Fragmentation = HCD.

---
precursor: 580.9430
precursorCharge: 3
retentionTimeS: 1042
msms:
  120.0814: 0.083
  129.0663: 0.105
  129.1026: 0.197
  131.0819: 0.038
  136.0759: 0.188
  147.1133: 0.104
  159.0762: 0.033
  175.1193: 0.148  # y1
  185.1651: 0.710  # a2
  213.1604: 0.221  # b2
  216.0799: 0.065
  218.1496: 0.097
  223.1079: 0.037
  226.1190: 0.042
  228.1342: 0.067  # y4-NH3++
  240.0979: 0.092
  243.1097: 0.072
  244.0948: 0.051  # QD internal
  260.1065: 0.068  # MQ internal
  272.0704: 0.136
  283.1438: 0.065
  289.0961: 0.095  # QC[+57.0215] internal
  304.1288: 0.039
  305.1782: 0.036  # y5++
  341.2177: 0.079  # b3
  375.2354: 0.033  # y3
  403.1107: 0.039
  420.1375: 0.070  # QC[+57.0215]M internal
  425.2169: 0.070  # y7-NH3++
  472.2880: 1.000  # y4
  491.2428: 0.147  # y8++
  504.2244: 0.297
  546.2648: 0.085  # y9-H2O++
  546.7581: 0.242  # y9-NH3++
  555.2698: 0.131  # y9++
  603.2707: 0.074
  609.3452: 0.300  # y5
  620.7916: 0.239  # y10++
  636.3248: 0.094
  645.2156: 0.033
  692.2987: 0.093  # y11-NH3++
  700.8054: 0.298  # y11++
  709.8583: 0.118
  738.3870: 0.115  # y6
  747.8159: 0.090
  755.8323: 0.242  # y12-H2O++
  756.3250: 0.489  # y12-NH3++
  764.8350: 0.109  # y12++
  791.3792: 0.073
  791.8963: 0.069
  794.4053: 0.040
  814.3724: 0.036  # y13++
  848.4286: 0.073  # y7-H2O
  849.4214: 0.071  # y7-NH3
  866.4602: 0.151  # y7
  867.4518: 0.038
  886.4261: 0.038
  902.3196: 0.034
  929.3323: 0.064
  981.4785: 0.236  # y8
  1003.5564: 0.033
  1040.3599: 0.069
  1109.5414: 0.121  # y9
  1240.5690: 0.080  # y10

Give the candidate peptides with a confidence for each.
* LVQC[+57.0215]MQDQEHPSIR: 99%